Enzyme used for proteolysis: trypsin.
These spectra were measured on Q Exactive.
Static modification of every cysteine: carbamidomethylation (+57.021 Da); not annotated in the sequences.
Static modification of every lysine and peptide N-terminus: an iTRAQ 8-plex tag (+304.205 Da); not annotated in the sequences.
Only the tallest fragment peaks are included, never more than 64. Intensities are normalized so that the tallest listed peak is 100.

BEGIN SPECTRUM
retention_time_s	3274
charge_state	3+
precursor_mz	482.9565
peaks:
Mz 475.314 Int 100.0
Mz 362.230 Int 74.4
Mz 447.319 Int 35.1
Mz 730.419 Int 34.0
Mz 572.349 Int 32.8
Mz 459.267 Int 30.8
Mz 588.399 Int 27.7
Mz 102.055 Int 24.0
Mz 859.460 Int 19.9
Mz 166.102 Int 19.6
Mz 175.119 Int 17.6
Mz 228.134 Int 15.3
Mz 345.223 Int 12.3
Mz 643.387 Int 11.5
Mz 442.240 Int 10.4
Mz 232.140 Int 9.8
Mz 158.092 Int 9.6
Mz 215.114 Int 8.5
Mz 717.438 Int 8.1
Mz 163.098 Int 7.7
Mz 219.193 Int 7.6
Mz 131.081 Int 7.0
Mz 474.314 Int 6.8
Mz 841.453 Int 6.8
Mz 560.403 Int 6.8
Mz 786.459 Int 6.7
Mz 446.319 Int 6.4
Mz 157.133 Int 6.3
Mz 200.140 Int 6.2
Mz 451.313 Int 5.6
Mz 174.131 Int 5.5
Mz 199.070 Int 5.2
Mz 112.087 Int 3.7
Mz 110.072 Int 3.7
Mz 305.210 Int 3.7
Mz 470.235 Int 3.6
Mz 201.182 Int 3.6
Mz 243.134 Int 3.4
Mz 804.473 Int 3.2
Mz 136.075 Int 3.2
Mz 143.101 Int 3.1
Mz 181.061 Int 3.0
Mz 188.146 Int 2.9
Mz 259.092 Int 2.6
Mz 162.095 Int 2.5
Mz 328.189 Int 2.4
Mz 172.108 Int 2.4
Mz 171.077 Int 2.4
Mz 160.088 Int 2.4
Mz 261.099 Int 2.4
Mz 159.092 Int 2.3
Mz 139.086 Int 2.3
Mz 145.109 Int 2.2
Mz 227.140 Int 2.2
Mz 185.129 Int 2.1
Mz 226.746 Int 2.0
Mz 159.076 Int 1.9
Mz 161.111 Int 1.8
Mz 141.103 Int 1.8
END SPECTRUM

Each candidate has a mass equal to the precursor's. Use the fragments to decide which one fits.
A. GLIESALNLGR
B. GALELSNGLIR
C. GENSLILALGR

A fits best. Matching b and y ions: 13 for A, 3 for B and 4 for C.

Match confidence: high, 99%
Assignments: 102.06 -> imm. E, 112.09 -> imm. R-NH3, 131.08 -> int(SA-CO), 157.13 -> int(AL-CO), 158.09 -> y1-NH3, 159.08 -> int(SA), 175.12 -> y1, 185.13 -> int(AL), 200.14 -> int(LN-CO), 215.11 -> y2-NH3, 228.13 -> int(LN), 232.14 -> y2, 243.13 -> int(IE), 305.21 -> tag ion, 345.22 -> y3, 362.23 -> b1, 442.24 -> y4-NH3, 447.32 -> a2, 459.27 -> y4, 475.31 -> b2, 560.40 -> a3, 572.35 -> y5, 588.40 -> b3, 643.39 -> y6, 717.44 -> b4, 730.42 -> y7, 786.46 -> b5-H2O, 804.47 -> b5, 841.45 -> y8-H2O, 859.46 -> y8